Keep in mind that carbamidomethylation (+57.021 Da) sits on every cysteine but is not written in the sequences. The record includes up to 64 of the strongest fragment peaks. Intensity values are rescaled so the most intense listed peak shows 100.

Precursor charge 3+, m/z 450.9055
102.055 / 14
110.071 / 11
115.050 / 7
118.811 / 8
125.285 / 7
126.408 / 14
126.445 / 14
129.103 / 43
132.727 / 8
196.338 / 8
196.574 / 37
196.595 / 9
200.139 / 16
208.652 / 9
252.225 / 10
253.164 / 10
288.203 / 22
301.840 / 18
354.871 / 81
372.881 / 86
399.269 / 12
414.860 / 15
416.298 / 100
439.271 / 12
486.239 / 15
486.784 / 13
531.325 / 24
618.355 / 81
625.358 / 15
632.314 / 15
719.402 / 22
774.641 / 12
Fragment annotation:
416.298  y3
208.652  y3 2+
531.325  y4
618.355  y5
719.402  y6
632.314  b5
129.103  y1-H2O
399.269  y3-NH3
200.139  y3-NH3 2+
486.239  b4-NH3
102.055  imm(E)
Potential peptides:
  KNLM(+15.99)ETSDIRK (prob. 0.90)
Modified residues: oxidation on M4 | Calculated mass: 1349.6973 Da | Intensity explained: 46% | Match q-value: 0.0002 | Residues whose order the peaks leave open: K1-E5, I9-K11

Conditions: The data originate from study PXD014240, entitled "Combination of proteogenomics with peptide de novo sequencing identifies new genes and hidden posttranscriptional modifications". Source organism: Sordaria macrospora. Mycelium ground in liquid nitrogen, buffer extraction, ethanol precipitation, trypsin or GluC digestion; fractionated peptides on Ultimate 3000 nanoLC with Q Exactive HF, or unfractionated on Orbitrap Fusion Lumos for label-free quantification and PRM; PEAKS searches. The sample: strain: R19027 (wild type); genotype: wild type; genome: PRJNA391581; material: mycelium; time: 7 days; medium: BMM liquid medium; method: trypsin digestion, pH 8. The proteins underwent trypsin digestion.